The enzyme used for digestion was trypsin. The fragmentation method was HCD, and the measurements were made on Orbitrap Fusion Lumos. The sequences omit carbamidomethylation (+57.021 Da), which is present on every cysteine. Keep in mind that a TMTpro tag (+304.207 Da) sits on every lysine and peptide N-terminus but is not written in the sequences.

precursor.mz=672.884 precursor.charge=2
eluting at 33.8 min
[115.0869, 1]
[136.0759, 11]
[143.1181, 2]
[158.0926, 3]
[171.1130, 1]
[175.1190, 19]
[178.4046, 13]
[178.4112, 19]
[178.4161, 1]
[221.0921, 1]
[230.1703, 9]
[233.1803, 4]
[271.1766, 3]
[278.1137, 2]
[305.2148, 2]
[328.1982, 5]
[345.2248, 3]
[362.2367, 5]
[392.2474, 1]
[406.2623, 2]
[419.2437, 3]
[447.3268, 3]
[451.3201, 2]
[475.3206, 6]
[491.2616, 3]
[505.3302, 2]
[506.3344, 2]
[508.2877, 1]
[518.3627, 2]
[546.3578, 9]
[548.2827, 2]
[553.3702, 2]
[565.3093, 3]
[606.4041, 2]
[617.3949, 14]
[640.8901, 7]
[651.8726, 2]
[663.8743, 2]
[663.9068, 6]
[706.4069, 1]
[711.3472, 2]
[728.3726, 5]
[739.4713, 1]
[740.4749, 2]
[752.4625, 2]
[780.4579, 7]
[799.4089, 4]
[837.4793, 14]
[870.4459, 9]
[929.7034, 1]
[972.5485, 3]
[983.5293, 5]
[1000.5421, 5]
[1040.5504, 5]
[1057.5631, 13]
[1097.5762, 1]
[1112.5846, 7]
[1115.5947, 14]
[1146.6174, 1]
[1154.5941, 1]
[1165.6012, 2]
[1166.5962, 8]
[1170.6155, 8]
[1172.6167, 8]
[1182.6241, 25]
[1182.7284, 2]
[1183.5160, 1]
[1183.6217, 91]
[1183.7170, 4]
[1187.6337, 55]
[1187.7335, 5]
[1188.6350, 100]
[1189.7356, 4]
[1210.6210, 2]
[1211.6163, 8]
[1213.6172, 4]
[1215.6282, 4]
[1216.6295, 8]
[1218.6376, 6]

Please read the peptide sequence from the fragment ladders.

For the precursor at m/z 672.884 in charge state 2+, the neutral mass is 1343.753 Da.

y series, read from the C-terminus, beginning at water plus a proton (19.018):
y1 175.1190: +156.1012 = R
y3 345.2248: +170.1058 = a mass that would fit A + V, or G + L/I
y4 508.2877: +163.0629 = Y
y5 565.3093: +57.0216 = G
y6 728.3726: +163.0633 = Y
y7 799.4089: +71.0363 = A
y8 870.4459: +71.0370 = A
y9 983.5293: +113.0834 = L/I
From the last y ion up to MH+: 361.23 = G with the terminal +304.21

b ladder, starting at 1.007 for a proton, read from the N-terminus:
b1 362.2367: +361.2294 = G with the terminal +304.21
b2 475.3206: +113.0839 = L/I
b3 546.3578: +71.0372 = A
b4 617.3949: +71.0371 = A
b5 780.4579: +163.0630 = Y
b6 837.4793: +57.0214 = G
b7 1000.5421: +163.0628 = Y
b8 1057.5631: +57.0210 = G
Difference between MH+ less water and the last b ion: 269.19 = a mass that would fit L/I + R

Between the cleavages of b 1057.5631 and y 175.1190, by the precursor mass: 113.09 = L/I

The peptide comes out as GLAAYGYGIR, calculated mass 1343.752 Da. Caveat: nothing in these steps tells L from I.

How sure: high, 99%
Peak identities:
mz,ion
175.12,y1
617.39,b4
837.48,b6
1057.56,b8
136.08,Y immonium
870.45,y8
546.36,b3
780.46,b5
475.32,b2
1000.54,b7
728.37,y6
328.20,y3-NH3
362.24,b1
983.53,y9
799.41,y7
565.31,y5
158.09,y1-NH3
972.55,a7
447.33,a2
345.22,y3
491.26,y4-NH3
271.18,y2-NH3
305.21,cleaved tag
548.28,y5-NH3
663.87,precursor-H2O++
711.35,y6-NH3
278.11,int GYG
752.46,a5
518.36,a3
508.29,y4